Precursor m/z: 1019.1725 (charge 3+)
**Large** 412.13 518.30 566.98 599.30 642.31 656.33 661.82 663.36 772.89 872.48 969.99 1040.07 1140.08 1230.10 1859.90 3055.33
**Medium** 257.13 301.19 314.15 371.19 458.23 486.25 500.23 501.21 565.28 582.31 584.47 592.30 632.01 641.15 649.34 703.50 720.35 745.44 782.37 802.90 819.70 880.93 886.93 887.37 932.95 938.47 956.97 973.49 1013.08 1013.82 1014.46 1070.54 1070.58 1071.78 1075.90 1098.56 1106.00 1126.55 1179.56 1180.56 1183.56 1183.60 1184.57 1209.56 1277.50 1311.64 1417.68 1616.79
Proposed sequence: ELEQVC(+57.02)NPIISGLYQGAGGPGPGGFGAQGPK (0.90)
Modifications: carbamidomethylation on C6
Elemental formula: C134H207N37O43S
Calculated mass: 3054.4869 Da
Error: +2.9 ppm
Intensity explained: 28%
Measured neutral mass: 3054.496 Da
Peak identities: 257.13 is int. QGA; 301.19 is y3; 371.19 is int. LEQ; 458.23 is y10²⁺; 500.23 is b4; 592.30 is y14²⁺; 599.30 is b5; 656.33 is y16²⁺; 720.35 is y17²⁺; 886.93 is y20²⁺; 1126.55 is y13; 1140.08 is y25-H2O²⁺; 1179.56 is b10-NH3; 1180.56 is b10-NH3 M+1; 1183.60 is y14; 1311.64 is y16; 1616.79 is b14; 1859.90 is y21

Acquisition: Digest: trypsin. Analysis was carried out on Q Exactive.